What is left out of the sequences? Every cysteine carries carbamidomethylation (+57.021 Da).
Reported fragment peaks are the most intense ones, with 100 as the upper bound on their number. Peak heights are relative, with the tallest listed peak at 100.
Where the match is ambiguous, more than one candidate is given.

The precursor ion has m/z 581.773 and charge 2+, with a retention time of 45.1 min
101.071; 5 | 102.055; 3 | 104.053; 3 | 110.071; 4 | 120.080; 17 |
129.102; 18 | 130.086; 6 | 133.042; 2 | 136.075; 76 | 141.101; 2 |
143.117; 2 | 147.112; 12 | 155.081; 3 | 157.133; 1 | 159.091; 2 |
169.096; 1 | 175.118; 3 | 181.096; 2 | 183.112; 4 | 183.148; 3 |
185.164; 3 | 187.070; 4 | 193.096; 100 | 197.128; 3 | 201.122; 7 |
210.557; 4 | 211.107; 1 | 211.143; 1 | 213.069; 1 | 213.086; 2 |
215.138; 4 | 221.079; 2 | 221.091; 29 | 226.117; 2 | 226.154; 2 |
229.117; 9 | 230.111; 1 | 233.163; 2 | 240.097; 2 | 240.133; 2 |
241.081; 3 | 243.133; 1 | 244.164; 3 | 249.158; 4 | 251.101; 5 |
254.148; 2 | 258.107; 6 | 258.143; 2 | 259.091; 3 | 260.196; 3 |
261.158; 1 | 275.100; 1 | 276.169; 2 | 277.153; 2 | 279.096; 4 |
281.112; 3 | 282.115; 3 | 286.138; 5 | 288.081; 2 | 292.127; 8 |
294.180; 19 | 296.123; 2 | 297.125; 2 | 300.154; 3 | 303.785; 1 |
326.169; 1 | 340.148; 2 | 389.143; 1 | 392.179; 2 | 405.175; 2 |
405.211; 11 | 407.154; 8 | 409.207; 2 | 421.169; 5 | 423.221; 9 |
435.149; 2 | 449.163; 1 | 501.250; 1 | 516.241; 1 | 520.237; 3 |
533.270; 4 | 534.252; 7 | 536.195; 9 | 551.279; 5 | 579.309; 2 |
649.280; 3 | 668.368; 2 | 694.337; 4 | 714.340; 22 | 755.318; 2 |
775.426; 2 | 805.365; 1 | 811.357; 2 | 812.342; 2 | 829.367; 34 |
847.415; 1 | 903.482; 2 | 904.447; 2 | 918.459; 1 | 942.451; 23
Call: GYLDYQEFK
Chance of being right: 99%
Modified residues: none; Monoisotopic mass: 1161.5342 Da; Cleavages seen: 7 of 8; Specificity: one end was not made by the enzyme; Residues the ladder does not order: G1-Y2
Explained peaks:
- 101.071: Imm-Q
- 102.055: Imm-E
- 120.080: Imm-F
- 129.102: y1-H2O
- 130.086: y1-NH3
- 136.075: Imm-Y
- 147.112: y1
- 193.096: a2
- 201.122: internal-LD-CO
- 221.091: b2
- 229.117: internal-LD
- 230.111: internal-QE-CO
- 240.097: internal-QE-H2O
- 251.101: internal-DY-CO
- 258.107: internal-QE
- 276.169: y2-H2O
- 277.153: y2-NH3
- 279.096: internal-DY
- 292.127: internal-YQ
- 294.180: y2
- 392.179: internal-YLD
- 405.175: internal-QEF
- 405.211: y3-H2O
- 407.154: internal-DYQ
- 421.169: internal-YQE
- 423.221: y3
- 520.237: internal-LDYQ
- 533.270: y4-H2O
- 534.252: y4-NH3
- 536.195: internal-DYQE
- 551.279: y4
- 714.340: y5
- 811.357: y6-H2O
- 812.342: y6-NH3
- 829.367: y6
- 942.451: y7

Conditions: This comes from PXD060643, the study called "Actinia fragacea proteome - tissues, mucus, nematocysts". In terms of species, the sample is from Actinia fragacea. Sample details: extract: SDT buffer protein extract, trypsin digest. Proteins were subjected to digestion with trypsin. The fragmentation method was HCD, and the measurements were made on Q Exactive HF.